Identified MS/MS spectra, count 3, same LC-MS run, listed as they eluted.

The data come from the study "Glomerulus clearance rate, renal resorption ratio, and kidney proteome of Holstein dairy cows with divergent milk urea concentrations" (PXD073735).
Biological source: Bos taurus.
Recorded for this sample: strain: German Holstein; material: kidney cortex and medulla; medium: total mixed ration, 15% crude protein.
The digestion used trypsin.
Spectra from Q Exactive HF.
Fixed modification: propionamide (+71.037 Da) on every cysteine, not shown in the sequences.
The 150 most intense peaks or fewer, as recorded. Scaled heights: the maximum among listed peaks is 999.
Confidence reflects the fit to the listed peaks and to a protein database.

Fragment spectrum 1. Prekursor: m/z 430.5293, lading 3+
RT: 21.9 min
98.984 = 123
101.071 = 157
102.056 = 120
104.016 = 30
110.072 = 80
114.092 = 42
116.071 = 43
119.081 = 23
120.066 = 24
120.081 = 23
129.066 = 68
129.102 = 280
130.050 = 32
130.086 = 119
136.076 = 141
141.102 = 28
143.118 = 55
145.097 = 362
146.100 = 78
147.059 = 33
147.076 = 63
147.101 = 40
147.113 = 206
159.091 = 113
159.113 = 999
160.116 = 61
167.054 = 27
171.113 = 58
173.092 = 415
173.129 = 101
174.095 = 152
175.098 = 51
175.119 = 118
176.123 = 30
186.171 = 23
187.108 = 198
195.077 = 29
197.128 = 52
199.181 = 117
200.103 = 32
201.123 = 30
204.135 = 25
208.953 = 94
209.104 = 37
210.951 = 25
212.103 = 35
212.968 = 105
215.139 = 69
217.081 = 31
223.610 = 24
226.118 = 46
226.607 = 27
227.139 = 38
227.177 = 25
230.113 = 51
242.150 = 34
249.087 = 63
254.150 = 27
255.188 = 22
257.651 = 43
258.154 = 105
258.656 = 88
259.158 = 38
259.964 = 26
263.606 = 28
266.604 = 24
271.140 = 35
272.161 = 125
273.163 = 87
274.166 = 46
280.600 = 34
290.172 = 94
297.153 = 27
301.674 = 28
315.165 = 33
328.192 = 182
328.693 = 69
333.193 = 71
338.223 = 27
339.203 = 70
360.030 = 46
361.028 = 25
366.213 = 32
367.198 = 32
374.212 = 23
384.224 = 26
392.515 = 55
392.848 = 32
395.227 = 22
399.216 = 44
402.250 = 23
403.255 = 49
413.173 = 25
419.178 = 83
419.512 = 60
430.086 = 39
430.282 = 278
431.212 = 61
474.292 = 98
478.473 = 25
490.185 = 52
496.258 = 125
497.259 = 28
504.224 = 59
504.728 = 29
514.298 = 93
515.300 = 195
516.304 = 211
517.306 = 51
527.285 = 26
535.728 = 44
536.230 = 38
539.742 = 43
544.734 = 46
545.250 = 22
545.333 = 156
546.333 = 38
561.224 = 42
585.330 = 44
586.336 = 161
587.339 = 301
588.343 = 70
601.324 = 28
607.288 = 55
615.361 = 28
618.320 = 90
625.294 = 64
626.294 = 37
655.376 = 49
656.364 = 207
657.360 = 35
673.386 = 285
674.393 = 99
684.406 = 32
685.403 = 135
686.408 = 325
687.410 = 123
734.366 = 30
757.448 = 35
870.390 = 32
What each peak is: 102.056 immonium E, 110.072 immonium H, 129.102 y1-18, 130.086 y1-17, 136.076 immonium Y, 147.113 y1, 159.091 immonium W, 195.077 b2-17, 212.103 b2, 333.193 y2, 392.515 y9^3, 392.848 y9^3 iso1, 496.258 y3, 497.259 y3 iso1, 504.224 y7^2, 504.728 y7^2 iso1, 539.742 y8^2, 607.288 y4-18, 625.294 y4, 626.294 y4 iso1, 870.390 y6
First choice: NPAHCAEYWK (0.90)
Mass error: +0.1 ppm
Bonds covered: 8 of 9

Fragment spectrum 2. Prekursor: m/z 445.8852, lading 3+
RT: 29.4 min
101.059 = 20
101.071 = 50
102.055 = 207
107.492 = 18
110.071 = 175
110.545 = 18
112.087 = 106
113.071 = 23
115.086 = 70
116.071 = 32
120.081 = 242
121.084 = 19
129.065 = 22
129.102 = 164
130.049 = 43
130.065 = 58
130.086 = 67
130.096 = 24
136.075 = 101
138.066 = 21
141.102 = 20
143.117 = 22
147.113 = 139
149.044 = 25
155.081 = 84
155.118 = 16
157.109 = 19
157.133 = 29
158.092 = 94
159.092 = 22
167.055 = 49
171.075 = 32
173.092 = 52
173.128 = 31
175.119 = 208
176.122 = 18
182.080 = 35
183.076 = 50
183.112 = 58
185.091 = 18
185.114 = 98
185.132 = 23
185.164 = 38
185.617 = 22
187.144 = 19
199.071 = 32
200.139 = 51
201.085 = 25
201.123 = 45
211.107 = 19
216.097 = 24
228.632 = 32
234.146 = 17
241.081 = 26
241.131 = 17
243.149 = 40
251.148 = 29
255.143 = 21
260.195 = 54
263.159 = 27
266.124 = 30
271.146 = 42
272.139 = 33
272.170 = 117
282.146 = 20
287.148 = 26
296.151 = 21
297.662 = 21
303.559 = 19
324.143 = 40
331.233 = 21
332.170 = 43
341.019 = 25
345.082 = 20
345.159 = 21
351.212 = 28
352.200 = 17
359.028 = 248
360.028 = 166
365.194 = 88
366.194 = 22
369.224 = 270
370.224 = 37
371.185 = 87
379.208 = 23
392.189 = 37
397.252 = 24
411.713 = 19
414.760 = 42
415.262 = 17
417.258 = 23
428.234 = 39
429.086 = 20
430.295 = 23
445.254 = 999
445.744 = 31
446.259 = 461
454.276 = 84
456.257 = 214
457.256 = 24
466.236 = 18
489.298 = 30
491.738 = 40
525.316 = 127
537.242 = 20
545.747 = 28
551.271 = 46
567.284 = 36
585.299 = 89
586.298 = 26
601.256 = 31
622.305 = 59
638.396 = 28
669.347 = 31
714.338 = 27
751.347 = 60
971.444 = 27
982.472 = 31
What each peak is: 102.055 immonium E, 110.071 immonium H, 112.087 immonium R-17, 157.109 y1-18, 158.092 y1-17, 159.092 immonium W, 175.119 y1, 176.122 y1 iso1, 185.114 y3^2, 185.617 y3^2 iso1, 200.139 a2, 211.107 b2-17, 228.632 y4^2, 255.143 y2-17, 272.170 y2, 282.146 int SPP, 351.212 y3-18, 352.200 y3-17, 365.194 b3, 366.194 b3 iso1, 369.224 y3, 370.224 y3 iso1, 456.257 y4, 457.256 y4 iso1, 545.747 y9-18^2, 551.271 b4, 567.284 y5-18, 585.299 y5, 586.298 y5 iso1, 622.305 b5, 714.338 y6, 751.347 b6, 971.444 y8
First choice: NLHWAEESPPR (0.99)
Mass error: -2.2 ppm
Bonds covered: 8 of 10

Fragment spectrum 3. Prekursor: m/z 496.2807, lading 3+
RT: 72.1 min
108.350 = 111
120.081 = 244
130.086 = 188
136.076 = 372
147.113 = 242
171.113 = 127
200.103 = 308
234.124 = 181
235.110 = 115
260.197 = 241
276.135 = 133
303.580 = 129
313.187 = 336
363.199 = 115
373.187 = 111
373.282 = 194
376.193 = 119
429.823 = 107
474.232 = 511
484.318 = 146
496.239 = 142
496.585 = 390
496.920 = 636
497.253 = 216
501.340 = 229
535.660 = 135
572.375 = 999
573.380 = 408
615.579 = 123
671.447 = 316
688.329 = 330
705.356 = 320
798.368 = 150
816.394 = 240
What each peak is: 120.081 immonium F, 130.086 y1-17, 147.113 y1, 171.113 a2, 200.103 int AQ, 260.197 y2, 276.135 int FQ, 313.187 int AQL, 373.187 int PFQ, 373.282 y3, 474.232 b4, 484.318 y4-17, 501.340 y4, 572.375 y5, 573.380 y5 iso1, 671.447 y6, 688.329 b6, 798.368 b7-18, 816.394 b7
First choice: TPFQVDQVAQLLK (0.99)
Mass error: +0.8 ppm
Bonds covered: 8 of 12